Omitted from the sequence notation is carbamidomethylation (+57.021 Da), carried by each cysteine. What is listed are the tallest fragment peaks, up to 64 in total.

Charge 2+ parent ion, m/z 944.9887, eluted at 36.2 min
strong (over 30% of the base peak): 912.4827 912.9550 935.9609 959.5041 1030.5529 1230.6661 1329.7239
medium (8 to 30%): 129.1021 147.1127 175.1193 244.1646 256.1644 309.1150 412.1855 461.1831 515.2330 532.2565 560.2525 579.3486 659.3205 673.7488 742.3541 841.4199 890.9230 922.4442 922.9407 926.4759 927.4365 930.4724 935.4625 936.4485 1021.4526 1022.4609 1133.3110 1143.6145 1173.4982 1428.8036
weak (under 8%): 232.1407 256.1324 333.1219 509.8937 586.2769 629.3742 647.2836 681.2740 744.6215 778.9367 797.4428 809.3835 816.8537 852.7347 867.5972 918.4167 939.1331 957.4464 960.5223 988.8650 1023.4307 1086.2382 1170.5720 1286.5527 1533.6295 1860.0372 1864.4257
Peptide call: SGGMQVVSLAPTCLQKGR
Reliability: 99%
Modifications: only the fixed ones | Chemical formula: C78H137N25O25S2 | Explained intensity: 42% | Neutral mass: 1887.963 Da | Residues the ladder does not order: S1-M4, S8-L9, P11-K16
Peaks accounted for:
175.1193	y(1)
232.1407	y(2)
959.5041	y(8)
1030.5529	y(9)
1230.6661	y(11)
1329.7239	y(12)
1428.8036	y(13)
778.9367	y(14)^2+
333.1219	b(4)
461.1831	b(5)
560.2525	b(6)
659.3205	b(7)
930.4724	b(10)
841.4199	b(9)-H2O
532.2565	a(6)

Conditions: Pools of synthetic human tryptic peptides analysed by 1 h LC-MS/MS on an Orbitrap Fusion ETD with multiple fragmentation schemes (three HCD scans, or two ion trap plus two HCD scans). Sample conditions: run type: standard. Method used for fragmentation: HCD. Sample: chemically synthesised peptides.